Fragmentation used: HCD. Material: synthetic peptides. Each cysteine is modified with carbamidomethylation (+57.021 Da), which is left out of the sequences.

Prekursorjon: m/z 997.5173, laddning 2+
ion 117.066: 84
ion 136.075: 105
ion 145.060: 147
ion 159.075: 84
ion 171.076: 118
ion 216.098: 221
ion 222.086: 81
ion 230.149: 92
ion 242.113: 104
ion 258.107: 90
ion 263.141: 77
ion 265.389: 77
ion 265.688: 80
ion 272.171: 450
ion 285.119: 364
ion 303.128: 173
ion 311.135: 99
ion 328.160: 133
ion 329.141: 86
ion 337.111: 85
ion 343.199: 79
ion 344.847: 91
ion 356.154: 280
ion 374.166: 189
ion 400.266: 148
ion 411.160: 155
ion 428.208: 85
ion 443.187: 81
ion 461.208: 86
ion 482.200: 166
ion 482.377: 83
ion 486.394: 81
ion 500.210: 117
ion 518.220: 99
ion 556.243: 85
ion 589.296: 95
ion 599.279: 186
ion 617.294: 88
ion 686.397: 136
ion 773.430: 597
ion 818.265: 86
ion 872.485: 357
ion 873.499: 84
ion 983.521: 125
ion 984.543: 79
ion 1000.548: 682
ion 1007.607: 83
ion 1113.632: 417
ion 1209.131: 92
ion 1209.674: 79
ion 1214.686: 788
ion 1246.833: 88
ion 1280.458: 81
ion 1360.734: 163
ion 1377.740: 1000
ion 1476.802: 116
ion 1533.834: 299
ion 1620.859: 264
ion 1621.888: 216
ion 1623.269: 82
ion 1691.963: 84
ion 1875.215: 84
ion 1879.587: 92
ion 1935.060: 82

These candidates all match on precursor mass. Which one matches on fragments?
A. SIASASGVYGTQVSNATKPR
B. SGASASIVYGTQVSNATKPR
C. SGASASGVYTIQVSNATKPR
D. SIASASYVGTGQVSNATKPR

C
Matched b and y fragment ions: 6 for A, 12 for B, 18 for C and 6 for D.

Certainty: high
Peaks accounted for: 1377.740 y12 | 1214.686 y11 | 1000.548 y9 | 773.430 y7 | 272.171 y2 | 1113.632 y10 | 285.119 b4-H2O | 872.485 y8 | 1533.834 y14 | 356.154 b5-H2O | 1620.859 y15 | 216.098 b3 | 374.166 b5 | 599.279 b8-H2O | 303.128 b4 | 1360.734 y12-NH3 | 400.266 y3 | 145.060 b2 | 686.397 y6 | 983.521 y9-NH3 | 500.210 b7-H2O | 1476.802 y13 | 136.075 Y immonium | 518.220 b7 | 589.296 a8 | 230.149 internal-TK | 617.294 b8 | 159.075 internal-AS | 117.066 a2 | 443.187 b6-H2O | 343.199 internal-TIQ